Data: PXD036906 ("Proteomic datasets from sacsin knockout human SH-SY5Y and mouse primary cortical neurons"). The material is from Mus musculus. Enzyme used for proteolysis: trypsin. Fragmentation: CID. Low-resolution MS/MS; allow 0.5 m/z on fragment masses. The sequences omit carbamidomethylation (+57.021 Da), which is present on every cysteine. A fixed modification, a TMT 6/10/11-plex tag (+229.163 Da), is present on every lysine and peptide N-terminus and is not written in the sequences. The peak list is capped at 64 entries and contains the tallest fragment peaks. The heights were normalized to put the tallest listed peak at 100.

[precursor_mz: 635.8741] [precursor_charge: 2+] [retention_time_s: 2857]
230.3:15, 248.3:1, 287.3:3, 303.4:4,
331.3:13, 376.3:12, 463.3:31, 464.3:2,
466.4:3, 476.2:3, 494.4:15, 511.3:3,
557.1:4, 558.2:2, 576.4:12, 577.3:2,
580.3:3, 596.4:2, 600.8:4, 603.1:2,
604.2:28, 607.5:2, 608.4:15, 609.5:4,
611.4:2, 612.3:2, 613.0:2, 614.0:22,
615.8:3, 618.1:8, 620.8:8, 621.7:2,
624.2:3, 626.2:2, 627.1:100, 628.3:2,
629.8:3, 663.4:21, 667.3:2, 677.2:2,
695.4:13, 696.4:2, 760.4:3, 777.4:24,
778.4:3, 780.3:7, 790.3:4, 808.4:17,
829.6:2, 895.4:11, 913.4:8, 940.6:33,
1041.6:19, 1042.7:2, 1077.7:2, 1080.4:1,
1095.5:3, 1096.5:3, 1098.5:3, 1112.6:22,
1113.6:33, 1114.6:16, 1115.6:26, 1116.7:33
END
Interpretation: TYNSISK
P(correct): 99%
Modified residues: only the fixed ones; Precursor mass error: +0.2 ppm; Matched intensity: 53%; Protein: Gamma-aminobutyric acid receptor subunit alpha-5 (Gabra5, Q8BHJ7); Location: 419-425; Protein's organism: Mus musculus; Observed mass: 1269.734 Da
Peak assignments: 627.1 is prec-H2O 2+ | 940.6 is y6 | 463.3 is y2 | 777.4 is y5 | 663.4 is y4 | 808.4 is b5 | 494.4 is b2 | 608.4 is b3 | 331.3 is b1 | 695.4 is b4 | 376.3 is y1 | 576.4 is y3 | 895.4 is b6 | 790.3 is b5-H2O | 609.5 is b3 isotope | 303.4 is a1 | 760.4 is y5-NH3 | 466.4 is a2 | 476.2 is b2-H2O | 778.4 is y5 isotope | 580.3 is a3 | 667.3 is a4 | 577.3 is y3 isotope | 696.4 is b4 isotope | 464.3 is y2 isotope